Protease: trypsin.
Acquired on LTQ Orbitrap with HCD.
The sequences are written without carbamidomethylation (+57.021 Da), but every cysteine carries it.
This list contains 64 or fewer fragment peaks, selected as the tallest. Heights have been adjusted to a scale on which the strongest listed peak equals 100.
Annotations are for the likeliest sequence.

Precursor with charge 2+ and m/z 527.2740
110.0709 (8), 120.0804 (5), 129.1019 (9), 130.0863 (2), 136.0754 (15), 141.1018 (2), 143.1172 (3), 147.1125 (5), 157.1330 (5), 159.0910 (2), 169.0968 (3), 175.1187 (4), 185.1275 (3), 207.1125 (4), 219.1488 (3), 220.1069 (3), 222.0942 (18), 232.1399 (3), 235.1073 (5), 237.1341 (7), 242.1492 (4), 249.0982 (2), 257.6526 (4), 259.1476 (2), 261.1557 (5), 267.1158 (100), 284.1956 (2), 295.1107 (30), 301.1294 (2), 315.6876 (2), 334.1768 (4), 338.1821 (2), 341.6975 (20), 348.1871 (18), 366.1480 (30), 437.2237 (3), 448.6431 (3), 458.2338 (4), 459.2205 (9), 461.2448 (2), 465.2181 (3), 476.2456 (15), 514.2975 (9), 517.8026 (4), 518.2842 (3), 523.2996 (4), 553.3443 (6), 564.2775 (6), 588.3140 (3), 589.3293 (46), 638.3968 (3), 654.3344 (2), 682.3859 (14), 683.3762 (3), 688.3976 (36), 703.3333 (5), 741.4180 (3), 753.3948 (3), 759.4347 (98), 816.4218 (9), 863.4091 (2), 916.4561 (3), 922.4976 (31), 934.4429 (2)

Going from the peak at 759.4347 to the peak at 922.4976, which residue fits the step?
A difference of 163.0629 is observed; it matches tyrosine (Y), residue mass 163.0633.

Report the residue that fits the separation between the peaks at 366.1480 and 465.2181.
The two peaks differ by 99.0701; this matches valine (V), residue mass 99.0684.

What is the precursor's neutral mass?
Applying (m/z − 1.00728) × 2 yields 1052.533 Da.

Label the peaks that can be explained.
- y1, 147.1125
- y3, 261.1557
- y4, 348.1871
- y5, 476.2456
- y6, 589.3293
- y7, 688.3976
- y8, 759.4347
- y9, 922.4976
- b2, 295.1107
- b3, 366.1480
- b4, 465.2181
- y1-18, 129.1019
- y1-17, 130.0863
- y5-18, 458.2338
- y5-17, 459.2205
- y8-18, 741.4180
- a2, 267.1158
- a4, 437.2237
- internal YA-28, 207.1125
- internal YA, 235.1073
- internal IQ, 242.1492
- internal AVI, 284.1956
- internal YAV, 334.1768
- immonium Y, 136.0754

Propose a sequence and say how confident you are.
MYAVIQSGGK
Match probability: 0.99
Not ruled out: n/a

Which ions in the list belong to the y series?
y1, y3, y4, y5, y6, y7, y8 and y9.

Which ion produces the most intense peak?
m/z 267.1158 represents a2, namely the first 2 residues (MY), charge 1+, minus CO.